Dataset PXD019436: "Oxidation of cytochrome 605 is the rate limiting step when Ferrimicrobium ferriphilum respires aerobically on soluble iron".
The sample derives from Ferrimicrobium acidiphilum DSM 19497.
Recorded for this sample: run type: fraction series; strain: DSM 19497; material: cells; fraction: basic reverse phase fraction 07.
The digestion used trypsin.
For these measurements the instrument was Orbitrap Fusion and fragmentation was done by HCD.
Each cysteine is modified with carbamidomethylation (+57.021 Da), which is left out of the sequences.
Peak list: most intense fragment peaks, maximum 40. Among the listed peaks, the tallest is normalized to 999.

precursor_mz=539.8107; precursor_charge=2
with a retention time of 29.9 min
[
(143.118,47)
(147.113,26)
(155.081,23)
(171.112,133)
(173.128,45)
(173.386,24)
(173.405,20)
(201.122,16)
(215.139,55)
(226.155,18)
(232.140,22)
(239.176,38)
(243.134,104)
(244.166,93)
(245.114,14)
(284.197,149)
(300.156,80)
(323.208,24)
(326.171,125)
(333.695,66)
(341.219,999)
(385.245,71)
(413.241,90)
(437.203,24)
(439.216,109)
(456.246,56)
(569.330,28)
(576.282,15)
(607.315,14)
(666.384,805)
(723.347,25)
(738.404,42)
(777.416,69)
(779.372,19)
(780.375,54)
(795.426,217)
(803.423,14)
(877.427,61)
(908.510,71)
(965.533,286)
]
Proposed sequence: LGLEPIDPPK
Conf.: almost certain
Calculated monoisotopic mass: 1077.6070 Da | Error: -0.2 ppm | Matched intensity: 90% | Organism: Ferrimicrobium acidiphilum | Cleavage: one end was not made by the enzyme
Peaks accounted for:
mz,ion
143.12,a2
147.11,y1
171.11,b2
215.14,LE-CO internal
226.16,y2-H2O
243.13,LE internal
244.17,y2
284.20,b3
300.16,GLE internal
323.21,y3-H2O
326.17,PID internal
333.70,y6^2+
341.22,y3
385.25,a4
413.24,b4
439.22,y4-NH3
456.25,y4
569.33,y5
666.38,y6
738.40,b7
777.42,y7-H2O
795.43,y7
908.51,y8
965.53,y9